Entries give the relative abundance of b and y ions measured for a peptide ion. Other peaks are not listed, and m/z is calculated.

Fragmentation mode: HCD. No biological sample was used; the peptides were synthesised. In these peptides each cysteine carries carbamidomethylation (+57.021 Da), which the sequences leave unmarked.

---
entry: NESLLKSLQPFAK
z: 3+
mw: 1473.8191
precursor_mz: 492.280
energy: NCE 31
x: [147.113, 183.113, 218.150, 231.639, 244.093, 331.125, 365.218, 395.727, 443.256, 459.774, 462.271, 516.316, 557.293, 572.858, 590.330, 616.374, 664.864, 680.895, 703.414, 772.420, 790.446, 885.504, 918.541, 1031.625]
RelativeIntensity: [27, 2, 19, 11, 25, 4, 8, 2, 2, 28, 100, 26, 4, 22, 9, 72, 2, 14, 10, 6, 53, 2, 20, 6]
annotation: ["y1", "y3^2+", "y2", "y4^2+", "b2", "b3", "y3", "y7^2+", "b8^2+", "y8^2+", "y4", "y9^2+", "b5", "y10^2+", "y5", "y11^2+", "b12^2+", "y12^2+", "y6", "b7", "y7", "b8", "y8", "y9"]

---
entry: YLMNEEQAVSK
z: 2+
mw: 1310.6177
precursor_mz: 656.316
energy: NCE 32
x: [147.113, 234.145, 277.155, 333.213, 404.250, 408.195, 452.722, 518.242, 522.238, 532.309, 574.784, 661.352, 780.323, 790.394, 904.437, 908.382, 979.419, 1035.478, 1078.487, 1148.562]
RelativeIntensity: [8, 41, 90, 14, 21, 3, 2, 7, 2, 16, 3, 25, 1, 28, 66, 1, 1, 100, 1, 10]
annotation: ["y1", "y2", "b2", "y3", "y4", "b3", "y8^2+", "y9^2+", "b4", "y5", "y10^2+", "y6", "b6", "y7", "y8", "b7", "b8", "y9", "b9", "y10"]

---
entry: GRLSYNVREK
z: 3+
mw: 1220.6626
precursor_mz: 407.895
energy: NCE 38
x: [147.113, 207.627, 214.130, 276.155, 327.214, 346.180, 414.246, 432.257, 448.235, 473.764, 531.325, 538.286, 577.309, 645.368, 691.352, 790.421, 808.431, 895.463]
RelativeIntensity: [6, 3, 43, 4, 20, 1, 100, 23, 1, 8, 35, 2, 22, 36, 20, 4, 7, 3]
annotation: ["y1", "b4^2+", "b2", "y2", "b3", "b6^2+", "b4", "y3", "y7^2+", "b8^2+", "y4", "b9^2+", "b5", "y5", "b6", "b7", "y6", "y7"]

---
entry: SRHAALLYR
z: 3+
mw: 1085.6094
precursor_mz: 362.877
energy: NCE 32
x: [175.119, 191.103, 226.622, 244.140, 262.140, 318.682, 338.182, 381.199, 451.266, 523.274, 564.350, 635.388, 636.358, 706.425]
RelativeIntensity: [100, 24, 31, 37, 16, 2, 50, 77, 72, 46, 47, 25, 12, 5]
annotation: ["y1", "b3^2+", "b4^2+", "b2", "b5^2+", "b6^2+", "y2", "b3", "y3", "b5", "y4", "y5", "b6", "y6"]

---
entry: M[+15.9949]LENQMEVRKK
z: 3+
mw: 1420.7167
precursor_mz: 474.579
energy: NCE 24
x: [147.113, 261.127, 265.692, 275.208, 330.214, 390.169, 395.734, 431.309, 459.763, 504.212, 516.785, 530.377, 581.306, 632.271, 637.848, 659.420, 790.460]
RelativeIntensity: [3, 13, 4, 1, 2, 5, 4, 1, 3, 1, 26, 4, 100, 3, 35, 7, 3]
annotation: ["y1", "b2", "y4^2+", "y2", "y5^2+", "b3", "y6^2+", "y3", "y7^2+", "b4", "y8^2+", "y4", "y9^2+", "b5", "y10^2+", "y5", "y6"]

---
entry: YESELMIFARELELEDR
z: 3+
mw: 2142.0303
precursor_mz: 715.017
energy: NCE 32
x: [175.119, 290.146, 293.113, 380.145, 509.188, 530.275, 532.273, 565.794, 639.328, 661.315, 695.870, 761.390, 774.399, 817.932, 882.453, 903.442, 925.969, 927.453, 990.491]
RelativeIntensity: [11, 5, 23, 4, 1, 1, 4, 3, 11, 1, 13, 26, 1, 26, 11, 1, 100, 19, 20]
annotation: ["y1", "y2", "b2", "b3", "b4", "y8^2+", "y4", "y9^2+", "y10^2+", "y5", "y11^2+", "y12^2+", "y6", "y13^2+", "y14^2+", "y7", "y15^2+", "b15^2+", "y16^2+"]

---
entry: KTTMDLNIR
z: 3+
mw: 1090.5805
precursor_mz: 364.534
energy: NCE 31
x: [175.119, 230.150, 288.203, 331.198, 402.246, 462.238, 515.330, 577.265, 630.357, 690.349]
RelativeIntensity: [65, 12, 52, 14, 100, 12, 30, 45, 22, 3]
annotation: ["y1", "b2", "y2", "b3", "y3", "b4", "y4", "b5", "y5", "b6"]

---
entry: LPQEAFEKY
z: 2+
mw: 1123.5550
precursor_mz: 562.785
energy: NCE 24
x: [182.081, 211.144, 310.176, 339.203, 439.219, 457.716, 468.245, 472.248, 506.243, 539.282, 586.287, 657.324, 686.351, 786.367, 815.393, 914.425, 943.488, 1011.478]
RelativeIntensity: [8, 6, 7, 2, 3, 7, 4, 3, 100, 4, 4, 5, 4, 6, 14, 12, 5, 9]
annotation: ["y1", "b2", "y2", "b3", "y3", "y7^2+", "b4", "b8^2+", "y8^2+", "b5", "y4", "y5", "b6", "y6", "b7", "y7", "b8", "y8"]